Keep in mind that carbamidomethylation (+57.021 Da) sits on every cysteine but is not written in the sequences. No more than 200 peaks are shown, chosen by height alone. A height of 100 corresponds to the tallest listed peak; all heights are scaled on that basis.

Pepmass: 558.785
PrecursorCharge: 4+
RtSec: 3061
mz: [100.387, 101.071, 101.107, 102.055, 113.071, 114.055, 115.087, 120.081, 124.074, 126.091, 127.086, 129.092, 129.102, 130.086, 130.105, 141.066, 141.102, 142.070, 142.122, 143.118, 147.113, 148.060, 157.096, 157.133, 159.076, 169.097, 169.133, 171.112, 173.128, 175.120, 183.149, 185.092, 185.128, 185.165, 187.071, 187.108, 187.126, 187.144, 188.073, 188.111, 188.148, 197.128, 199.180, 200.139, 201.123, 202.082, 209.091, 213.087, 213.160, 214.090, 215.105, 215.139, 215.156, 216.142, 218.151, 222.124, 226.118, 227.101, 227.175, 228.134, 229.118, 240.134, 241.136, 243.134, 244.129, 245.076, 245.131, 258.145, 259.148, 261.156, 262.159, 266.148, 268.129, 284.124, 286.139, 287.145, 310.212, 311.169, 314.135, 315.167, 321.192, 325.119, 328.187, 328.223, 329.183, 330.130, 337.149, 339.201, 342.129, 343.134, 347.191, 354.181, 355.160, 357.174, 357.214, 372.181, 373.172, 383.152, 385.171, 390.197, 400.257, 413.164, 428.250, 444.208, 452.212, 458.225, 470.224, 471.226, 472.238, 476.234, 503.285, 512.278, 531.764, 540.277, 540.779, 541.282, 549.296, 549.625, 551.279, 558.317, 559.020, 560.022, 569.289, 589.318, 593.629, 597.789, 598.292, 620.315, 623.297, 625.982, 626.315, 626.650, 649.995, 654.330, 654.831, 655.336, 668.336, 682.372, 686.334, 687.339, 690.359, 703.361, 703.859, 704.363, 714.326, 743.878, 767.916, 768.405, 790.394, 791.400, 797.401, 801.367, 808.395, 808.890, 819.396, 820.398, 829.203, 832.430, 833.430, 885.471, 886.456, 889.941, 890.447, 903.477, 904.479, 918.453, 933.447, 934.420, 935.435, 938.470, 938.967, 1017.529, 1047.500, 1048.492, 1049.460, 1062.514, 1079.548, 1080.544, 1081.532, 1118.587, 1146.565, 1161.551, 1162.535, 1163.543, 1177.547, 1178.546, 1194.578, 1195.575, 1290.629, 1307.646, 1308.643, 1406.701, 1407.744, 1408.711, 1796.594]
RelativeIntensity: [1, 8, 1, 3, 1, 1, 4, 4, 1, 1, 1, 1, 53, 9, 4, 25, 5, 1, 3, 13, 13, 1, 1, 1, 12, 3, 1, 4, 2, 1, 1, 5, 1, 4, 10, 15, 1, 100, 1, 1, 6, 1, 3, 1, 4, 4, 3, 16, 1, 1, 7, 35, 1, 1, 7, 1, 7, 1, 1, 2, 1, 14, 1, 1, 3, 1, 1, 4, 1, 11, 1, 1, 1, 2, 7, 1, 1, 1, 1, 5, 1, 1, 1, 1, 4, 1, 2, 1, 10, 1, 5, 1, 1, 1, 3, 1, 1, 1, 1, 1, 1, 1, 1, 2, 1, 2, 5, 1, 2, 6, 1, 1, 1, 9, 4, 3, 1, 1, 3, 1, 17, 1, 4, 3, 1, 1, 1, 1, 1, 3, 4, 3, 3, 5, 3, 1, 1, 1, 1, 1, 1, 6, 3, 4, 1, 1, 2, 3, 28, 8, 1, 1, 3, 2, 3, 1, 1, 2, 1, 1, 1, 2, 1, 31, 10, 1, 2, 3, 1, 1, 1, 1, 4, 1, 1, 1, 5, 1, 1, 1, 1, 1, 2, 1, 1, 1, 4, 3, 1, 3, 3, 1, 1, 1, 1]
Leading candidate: LDQDESFSQRLPLNIEEAK (very likely, 90%)
Modified residues: none | Chemical formula: C96H154N26O35 | Bonds covered: 8 of 18 | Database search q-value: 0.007 | Source protein: Apoptotic protease-activating factor 1 (APAF1, O14727) | Protein positions: 206-224 | Precursor neutral mass: 2231.111 Da | Order not fixed by the main ion series: L1-D2, D4-L13
Fragment ions:
147.113  y1 +K
218.151  y2 +A
347.191  y3 +E
476.234  y4 +E
589.318  y5 +I
703.361  y6 +N
938.470  y16++
625.982  y16+++
229.118  b2 +LD
357.174  b3 +Q
129.102  y1-H2O
130.086  y1-NH3
200.139  y2-H2O
458.225  y4-H2O
686.334  y6-NH3
201.123  a2
329.183  a3
101.071  immonium Q
101.107  immonium K
102.055  immonium E
120.081  immonium F
130.105  y1-H2O iso1
626.315  y16+++ iso1
626.650  y16+++ iso2
687.339  y6-NH3 iso1
704.363  y6 iso1
938.967  y16++ iso1

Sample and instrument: In terms of species, the sample is from Homo sapiens. Sample details: material: well-differentiated pediatric bronchial epithelial cell culture secretome; time: 96 hours post-infection. Protein digestion was performed with trypsin. Fragment spectra were generated by HCD and measured on Q Exactive.